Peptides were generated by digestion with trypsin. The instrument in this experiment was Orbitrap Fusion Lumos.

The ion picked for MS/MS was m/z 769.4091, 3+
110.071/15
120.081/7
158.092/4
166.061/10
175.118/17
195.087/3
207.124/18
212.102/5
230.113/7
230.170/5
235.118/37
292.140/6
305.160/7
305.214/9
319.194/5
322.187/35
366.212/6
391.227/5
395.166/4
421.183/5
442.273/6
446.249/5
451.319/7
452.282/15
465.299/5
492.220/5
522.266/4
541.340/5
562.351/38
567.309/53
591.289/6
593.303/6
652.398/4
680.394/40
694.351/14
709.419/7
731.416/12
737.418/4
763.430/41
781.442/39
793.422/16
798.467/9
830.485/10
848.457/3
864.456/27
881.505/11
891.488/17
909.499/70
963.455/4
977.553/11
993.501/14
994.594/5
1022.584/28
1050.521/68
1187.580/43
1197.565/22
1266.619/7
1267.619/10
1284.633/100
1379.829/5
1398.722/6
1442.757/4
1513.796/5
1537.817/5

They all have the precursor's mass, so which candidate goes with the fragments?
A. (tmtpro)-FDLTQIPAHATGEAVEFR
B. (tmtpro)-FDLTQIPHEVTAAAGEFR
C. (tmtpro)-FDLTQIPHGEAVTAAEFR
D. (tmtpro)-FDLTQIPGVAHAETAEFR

(tmtpro)-FDLTQIPHGEAVTAAEFR, labeled C. b and y ions matched: 10 for A, 13 for B, 19 for C and 11 for D.

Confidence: confident, 99%
Annotated peaks: 1284.63 -> y12 | 909.50 -> b5 | 1050.52 -> y10 | 567.31 -> b2 | 1187.58 -> y11 | 763.43 -> b4-H2O | 680.39 -> b3 | 781.44 -> b4 | 235.12 -> int. PH | 322.19 -> y2 | 1022.58 -> b6 | 864.46 -> y8 | 207.12 -> int. PH-CO | 891.49 -> b5-H2O | 175.12 -> y1 | 793.42 -> y7 | 110.07 -> H immonium | 452.28 -> b1 | 993.50 -> y9 | 694.35 -> y6 | 881.51 -> a5 | 1267.62 -> y12-H2O 13C | 305.21 -> whole tag | 1266.62 -> y12-H2O | 120.08 -> F immonium | 305.16 -> y2-NH3 | 230.11 -> int. TQ | 593.30 -> y5 | 292.14 -> int. PHG | 591.29 -> int. PHGEAV | 1513.80 -> b11 | 212.10 -> int. TQ-H2O | 492.22 -> int. PHGEA | 994.59 -> a6 | 421.18 -> int. PHGE | 522.27 -> y4 | 158.09 -> y1-NH3 | 1442.76 -> b10 | 395.17 -> int. HGEA | 652.40 -> a3 | 195.09 -> int. HG | 848.46 -> b13-H2O²⁺